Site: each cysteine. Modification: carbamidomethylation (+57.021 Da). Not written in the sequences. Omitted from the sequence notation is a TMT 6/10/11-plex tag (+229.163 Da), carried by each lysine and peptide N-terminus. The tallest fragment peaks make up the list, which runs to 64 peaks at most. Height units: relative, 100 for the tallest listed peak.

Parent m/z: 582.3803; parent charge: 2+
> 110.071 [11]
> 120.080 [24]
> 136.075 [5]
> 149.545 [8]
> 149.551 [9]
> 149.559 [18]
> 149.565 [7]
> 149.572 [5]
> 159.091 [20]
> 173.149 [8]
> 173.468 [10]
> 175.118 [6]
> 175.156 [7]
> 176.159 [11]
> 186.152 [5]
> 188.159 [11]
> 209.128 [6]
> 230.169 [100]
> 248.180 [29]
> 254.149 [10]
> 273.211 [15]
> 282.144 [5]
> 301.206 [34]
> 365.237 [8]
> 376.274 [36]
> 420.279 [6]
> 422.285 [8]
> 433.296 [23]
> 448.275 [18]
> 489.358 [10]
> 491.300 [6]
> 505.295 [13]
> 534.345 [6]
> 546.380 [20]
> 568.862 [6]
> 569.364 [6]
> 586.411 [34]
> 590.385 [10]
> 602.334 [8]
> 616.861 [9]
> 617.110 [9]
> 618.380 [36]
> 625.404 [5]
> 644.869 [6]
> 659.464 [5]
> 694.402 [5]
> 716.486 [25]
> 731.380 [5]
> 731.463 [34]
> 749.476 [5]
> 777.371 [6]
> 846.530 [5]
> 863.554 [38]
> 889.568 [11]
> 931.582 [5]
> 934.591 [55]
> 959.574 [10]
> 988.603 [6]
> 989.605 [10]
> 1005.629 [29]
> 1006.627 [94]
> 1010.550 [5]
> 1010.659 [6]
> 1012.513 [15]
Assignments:
ion	m/z
tag ion	230.169
y6	863.554
y1	376.274
b4	618.380
b1	301.206
b5	731.463
y5	716.486
Imm-F	120.080
y2	433.296
y3	546.380
b2	448.275
a1	273.211
b3	505.295
a4	590.385
a2	420.279
y4	659.464
y6-NH3	846.530
Hits: {"AFGILGK": "very high, 99%"}
Modifications: only the fixed ones | Elemental formula: C50[13C]8H96N10[15N]2O12 | Monoisotopic mass: 1162.7480 Da | Bonds covered: 6 of 6 | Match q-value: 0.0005 | Organism: Chaetomium thermophilum | Neutral mass: 1162.746 Da

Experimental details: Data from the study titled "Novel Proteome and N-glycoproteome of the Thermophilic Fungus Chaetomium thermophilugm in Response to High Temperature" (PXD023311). The sample originates from Thermochaetoides thermophila. The sample: strain: CGMCC 3.17990; material: mycelium; medium: CCM medium; time: 3 days growth; temperature: 30, 50 and 55 °C mixed in one TMT set; fraction: 11. The proteins were cleaved with trypsin. Peptides were fragmented with HCD and the spectra were recorded on Q Exactive Plus.